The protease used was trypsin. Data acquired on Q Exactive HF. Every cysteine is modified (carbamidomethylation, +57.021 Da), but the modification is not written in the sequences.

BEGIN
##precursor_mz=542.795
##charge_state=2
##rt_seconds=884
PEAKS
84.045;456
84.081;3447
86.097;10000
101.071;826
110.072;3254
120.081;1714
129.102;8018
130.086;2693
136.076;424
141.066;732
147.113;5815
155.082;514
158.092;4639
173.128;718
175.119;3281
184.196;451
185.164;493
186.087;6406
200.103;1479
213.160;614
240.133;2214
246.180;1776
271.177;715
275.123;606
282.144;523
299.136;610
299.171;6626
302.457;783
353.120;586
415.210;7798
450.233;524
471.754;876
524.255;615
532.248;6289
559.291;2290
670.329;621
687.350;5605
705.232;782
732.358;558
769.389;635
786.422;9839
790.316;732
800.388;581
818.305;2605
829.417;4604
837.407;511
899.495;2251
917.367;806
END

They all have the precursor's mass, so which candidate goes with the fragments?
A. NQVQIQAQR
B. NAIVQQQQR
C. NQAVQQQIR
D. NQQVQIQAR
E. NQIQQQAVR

NAIVQQQQR, listed as B.

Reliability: confident
Labelled peaks: y1 (175.119), y4 (559.291), y5 (687.350), y6 (786.422), y7 (899.495), b2 (186.087), b3 (299.171), y5-NH3 (670.329), y6-NH3 (769.389), b3-NH3 (282.144), a2 (158.092), a3 (271.177), int. IV-CO (185.164), int. IV (213.160), imm(Q-NH3) (84.045), imm(L/I) (86.097), imm(Q) (101.071)